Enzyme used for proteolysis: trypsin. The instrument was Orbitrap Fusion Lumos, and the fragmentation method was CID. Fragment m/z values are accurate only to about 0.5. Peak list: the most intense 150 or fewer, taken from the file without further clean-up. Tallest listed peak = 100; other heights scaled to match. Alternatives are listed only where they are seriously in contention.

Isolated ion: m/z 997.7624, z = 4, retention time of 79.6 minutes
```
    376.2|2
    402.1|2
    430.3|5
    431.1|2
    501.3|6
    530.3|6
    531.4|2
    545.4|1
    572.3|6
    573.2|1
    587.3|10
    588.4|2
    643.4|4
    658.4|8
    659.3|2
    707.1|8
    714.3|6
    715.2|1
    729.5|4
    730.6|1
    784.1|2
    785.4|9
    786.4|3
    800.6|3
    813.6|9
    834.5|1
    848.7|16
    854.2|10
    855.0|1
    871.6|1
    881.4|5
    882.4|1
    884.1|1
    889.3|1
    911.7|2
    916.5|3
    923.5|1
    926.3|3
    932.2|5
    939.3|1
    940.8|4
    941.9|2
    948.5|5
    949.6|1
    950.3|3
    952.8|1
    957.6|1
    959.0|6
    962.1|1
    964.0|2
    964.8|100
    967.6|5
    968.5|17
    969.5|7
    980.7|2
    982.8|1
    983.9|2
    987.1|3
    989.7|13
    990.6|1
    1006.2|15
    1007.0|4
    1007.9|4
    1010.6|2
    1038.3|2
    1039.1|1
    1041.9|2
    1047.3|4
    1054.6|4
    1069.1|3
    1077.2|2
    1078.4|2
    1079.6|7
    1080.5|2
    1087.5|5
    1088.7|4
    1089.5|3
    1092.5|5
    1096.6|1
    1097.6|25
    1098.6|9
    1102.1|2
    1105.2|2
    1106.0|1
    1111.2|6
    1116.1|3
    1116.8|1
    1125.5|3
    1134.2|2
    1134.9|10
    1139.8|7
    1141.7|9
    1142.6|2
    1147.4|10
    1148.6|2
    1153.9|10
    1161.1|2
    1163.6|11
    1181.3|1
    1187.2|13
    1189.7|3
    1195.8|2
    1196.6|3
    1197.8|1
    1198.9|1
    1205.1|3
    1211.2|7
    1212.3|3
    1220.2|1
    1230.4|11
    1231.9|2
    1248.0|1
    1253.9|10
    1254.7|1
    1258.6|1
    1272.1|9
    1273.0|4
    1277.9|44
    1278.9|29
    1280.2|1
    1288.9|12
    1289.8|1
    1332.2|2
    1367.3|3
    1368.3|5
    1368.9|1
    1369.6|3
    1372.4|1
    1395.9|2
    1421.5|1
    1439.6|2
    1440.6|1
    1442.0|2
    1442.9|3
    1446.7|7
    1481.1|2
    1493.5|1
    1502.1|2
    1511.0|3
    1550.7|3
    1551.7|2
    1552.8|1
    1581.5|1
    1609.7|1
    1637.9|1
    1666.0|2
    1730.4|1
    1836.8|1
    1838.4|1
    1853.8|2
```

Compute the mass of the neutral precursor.
That works out to 3987.020 Da: (m/z − 1.00728) × 4.

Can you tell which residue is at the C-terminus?
Lysine (K)

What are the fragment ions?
[(530.3, "y(3)"), (587.3, "y(4)"), (658.4, "y(5)"), (729.5, "y(6)"), (968.5, "y(9)"), (1097.6, "y(10)"), (854.2, "y(15)^2"), (989.7, "y(18)^2"), (1147.4, "y(21)^2"), (1288.9, "y(24)^2"), (1163.6, "y(34)^3"), (1187.2, "y(35)^3"), (430.3, "b(2)"), (501.3, "b(3)"), (572.3, "b(4)"), (643.4, "b(5)"), (714.3, "b(6)"), (785.4, "b(7)"), (916.5, "b(8)"), (707.1, "b(13)^2"), (848.7, "b(16)^2"), (948.5, "b(18)^2"), (1006.2, "b(19)^2"), (1141.7, "b(22)^2"), (813.6, "b(23)^3"), (964.8, "b(27)^3"), (1134.9, "b(33)^3"), (1153.9, "b(34)^3"), (1079.6, "y(10)-18"), (431.1, "b(2)+i"), (531.4, "y(3)+i"), (573.2, "b(4)+i"), (588.4, "y(4)+i"), (659.3, "y(5)+i"), (715.2, "b(6)+i"), (730.6, "y(6)+i"), (786.4, "b(7)+i"), (1080.5, "y(10)-18+i"), (1098.6, "y(10)+i")]

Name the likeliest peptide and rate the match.
[TMT6plex]-AEAAAAAMATPARPGEAEDAAERPLQDEPAAAAGPGK[TMT6plex], 99%

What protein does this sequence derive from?
Zinc finger CCHC domain-containing protein 3 (ZCCHC3, Q9NUD5), residues 126 to 162.

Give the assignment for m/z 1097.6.
m/z: 1097.6 | Ion: y(10) | Description: the last 10 residues (EPAAAAGPGK), charge 1+